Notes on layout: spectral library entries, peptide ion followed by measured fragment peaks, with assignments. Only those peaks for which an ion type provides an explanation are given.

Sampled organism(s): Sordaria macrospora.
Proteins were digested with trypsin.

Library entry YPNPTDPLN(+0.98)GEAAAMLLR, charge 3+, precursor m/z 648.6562
143.081  7 (internal AA)
145.061  6 (internal N(+0.98)G-CO)
173.055  10 (internal N(+0.98)G)
175.119  20 (y1)
212.102  10 (internal PN)
288.204  11 (y2)
302.097  28 (internal N(+0.98)GE)
314.133  9 (internal PTD)
326.170  6 (internal DPL)
375.166  8 (b3)
401.287  25 (y3)
512.231  7 (internal PLN(+0.98)GE)
525.230  19 (internal PNPTD)
532.327  54 (y4)
573.268  10 (b5)
603.364  95 (y5)
670.277  7 (b6-H2O)
674.400  100 (y6)
688.294  96 (b6)
745.438  81 (y7)
785.346  18 (b7)
870.430  10 (a8)
874.475  22 (y8)
898.427  63 (b8)
931.504  16 (y9)
1013.450  6 (b9)
1028.511  9 (y10-H2O)
1046.523  83 (y10)
1070.470  19 (b10)
1181.504  8 (b11-H2O)
1199.518  26 (b11)
Reliability: very likely, 95%

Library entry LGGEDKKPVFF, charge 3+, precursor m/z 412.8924
86.094  100 (imm L/I)
102.055  7 (imm E)
115.051  8 (internal GG)
120.081  77 (imm F)
166.086  35 (y1)
169.134  8 (internal PV-CO)
171.113  7 (b2)
187.071  4 (internal GE)
197.129  6 (internal PV)
244.093  5 (internal GGE)
244.130  6 (internal DK)
313.154  21 (y2)
472.290  3 (internal KPVF)
509.274  4 (y4)
637.371  4 (y5)
1123.578  31 (y10)
Reliability: near certain, 99%